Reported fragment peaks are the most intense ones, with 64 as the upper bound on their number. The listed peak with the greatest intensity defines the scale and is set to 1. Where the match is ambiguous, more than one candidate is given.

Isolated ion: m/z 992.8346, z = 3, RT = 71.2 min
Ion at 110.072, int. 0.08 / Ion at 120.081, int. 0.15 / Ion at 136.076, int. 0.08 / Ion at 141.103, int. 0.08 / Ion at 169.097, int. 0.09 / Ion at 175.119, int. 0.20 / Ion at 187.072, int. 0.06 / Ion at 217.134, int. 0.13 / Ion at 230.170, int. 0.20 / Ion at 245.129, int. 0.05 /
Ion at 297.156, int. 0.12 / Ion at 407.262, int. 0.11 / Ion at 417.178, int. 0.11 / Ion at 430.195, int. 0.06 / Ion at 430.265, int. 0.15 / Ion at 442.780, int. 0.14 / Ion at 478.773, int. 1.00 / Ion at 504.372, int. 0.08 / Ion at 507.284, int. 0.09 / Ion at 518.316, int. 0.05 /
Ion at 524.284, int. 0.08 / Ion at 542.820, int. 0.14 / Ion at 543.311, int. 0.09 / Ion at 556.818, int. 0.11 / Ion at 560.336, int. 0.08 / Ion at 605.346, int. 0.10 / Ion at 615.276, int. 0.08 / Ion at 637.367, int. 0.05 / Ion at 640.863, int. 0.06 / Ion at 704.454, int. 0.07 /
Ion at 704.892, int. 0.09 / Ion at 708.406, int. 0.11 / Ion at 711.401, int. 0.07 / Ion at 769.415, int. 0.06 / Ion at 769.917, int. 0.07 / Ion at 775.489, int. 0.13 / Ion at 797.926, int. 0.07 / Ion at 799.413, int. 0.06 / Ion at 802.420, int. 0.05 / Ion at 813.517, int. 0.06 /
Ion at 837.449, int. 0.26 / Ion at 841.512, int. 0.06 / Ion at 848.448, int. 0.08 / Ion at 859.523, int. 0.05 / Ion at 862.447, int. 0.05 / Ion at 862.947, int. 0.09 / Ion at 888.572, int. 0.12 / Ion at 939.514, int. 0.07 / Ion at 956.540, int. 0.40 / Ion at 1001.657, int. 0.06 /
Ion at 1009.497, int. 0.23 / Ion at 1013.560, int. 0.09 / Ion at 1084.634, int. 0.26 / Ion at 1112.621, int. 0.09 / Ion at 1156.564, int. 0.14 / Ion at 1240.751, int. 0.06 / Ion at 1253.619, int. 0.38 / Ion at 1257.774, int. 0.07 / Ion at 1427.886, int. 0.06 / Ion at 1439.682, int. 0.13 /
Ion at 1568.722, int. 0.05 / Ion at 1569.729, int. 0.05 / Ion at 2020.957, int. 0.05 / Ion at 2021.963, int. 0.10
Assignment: [TMT6plex]-SSRPALN[Deamidated]GVPAQEGEPFGDEALTFTR 0.99
Formula: C127[13C]4H203N34[15N]O44 | Monoisotopic mass: 2975.4828 Da | Share of listed intensity explained: 77% | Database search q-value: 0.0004 | Protein match: Staphylococcal nuclease domain-containing protein 1 (Tudor-SN, Q9W0S7) | Location: 573-598 | Protein's organism: Drosophila melanogaster | Precursor neutral mass: 2975.482 Da
Labelled peaks:
ion	m/z
b7++	478.773
b7	956.540
y11	1253.619
a9	1084.634
y7	837.449
y9	1009.497
intact tag	230.170
y1	175.119
F immonium	120.081
y10	1156.564
int(PF-CO)	217.134
y13	1439.682
int(PAQ)	297.156
y6	708.406
b9++	556.818
int(PFGD)	417.178
y19 M+1	2021.963
b10++	605.346
b12++	704.892
int(PA)	169.097
b8	1013.560
b3-NH3	543.311
b8++	507.284
b15++ M+1	862.947
b9	1112.621
int(PA-CO)	141.103
y4	524.284
b3	560.336
b7-NH3	939.514
b5-NH3	711.401
b14++	797.926
b13++ M+1	769.917
a6	813.517
b11++	640.863
b13++	769.415
b6	841.512
int(EG)	187.072
y19	2020.957
y14 M+1	1569.729
int(PF)	245.129
y5	637.367
b15++	862.447
y14	1568.722

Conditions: Sample source (organism): Drosophila melanogaster. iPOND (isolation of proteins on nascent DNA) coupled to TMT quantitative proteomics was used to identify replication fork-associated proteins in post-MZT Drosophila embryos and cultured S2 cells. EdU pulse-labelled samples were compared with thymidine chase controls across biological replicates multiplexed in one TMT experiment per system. Experimental condition: extract: iPOND streptavidin pull-down of EdU-labelled nascent chromatin; multiplexed conditions: EdU pulse and thymidine chase replicates. For digestion, trypsin was used. Fragmentation technique: HCD.